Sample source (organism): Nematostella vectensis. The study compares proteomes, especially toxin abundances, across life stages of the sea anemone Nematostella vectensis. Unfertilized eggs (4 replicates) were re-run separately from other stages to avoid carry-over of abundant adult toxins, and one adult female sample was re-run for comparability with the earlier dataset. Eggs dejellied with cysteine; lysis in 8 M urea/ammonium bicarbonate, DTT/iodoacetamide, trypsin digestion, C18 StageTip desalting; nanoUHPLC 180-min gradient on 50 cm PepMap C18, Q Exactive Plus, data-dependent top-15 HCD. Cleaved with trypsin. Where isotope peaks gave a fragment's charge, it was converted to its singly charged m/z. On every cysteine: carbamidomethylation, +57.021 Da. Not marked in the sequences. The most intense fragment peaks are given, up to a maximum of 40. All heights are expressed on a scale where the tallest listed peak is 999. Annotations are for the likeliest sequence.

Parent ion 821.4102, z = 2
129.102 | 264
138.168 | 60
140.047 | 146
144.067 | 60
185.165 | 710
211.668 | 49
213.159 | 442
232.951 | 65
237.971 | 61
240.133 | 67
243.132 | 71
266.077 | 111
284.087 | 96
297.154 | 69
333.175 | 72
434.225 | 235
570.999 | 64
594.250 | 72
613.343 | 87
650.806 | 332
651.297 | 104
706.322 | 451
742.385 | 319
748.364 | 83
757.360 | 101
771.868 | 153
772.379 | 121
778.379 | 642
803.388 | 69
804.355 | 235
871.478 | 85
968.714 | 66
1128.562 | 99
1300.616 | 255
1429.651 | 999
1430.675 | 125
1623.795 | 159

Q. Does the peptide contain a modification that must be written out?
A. No modification to report.

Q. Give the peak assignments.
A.
613.34	y4
742.39	y5 +E
1128.56	y8 +EEK
1300.62	y10 +GD
650.81	y10 2+
1429.65	y11 +E
771.87	y12 2+ +L
213.16	b2 +VL
129.10	y1-H2O
706.32	y11-H2O 2+
185.17	a2
243.13	internal LE

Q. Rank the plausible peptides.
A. VLEGDEEKEFYRK 99%

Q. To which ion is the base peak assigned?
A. The ion at m/z 1429.651 is y11, corresponding to the last 11 residues (EGDEEKEFYRK), charge 1+.

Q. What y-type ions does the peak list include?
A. y4, y5, y8, y10, y11 and y12.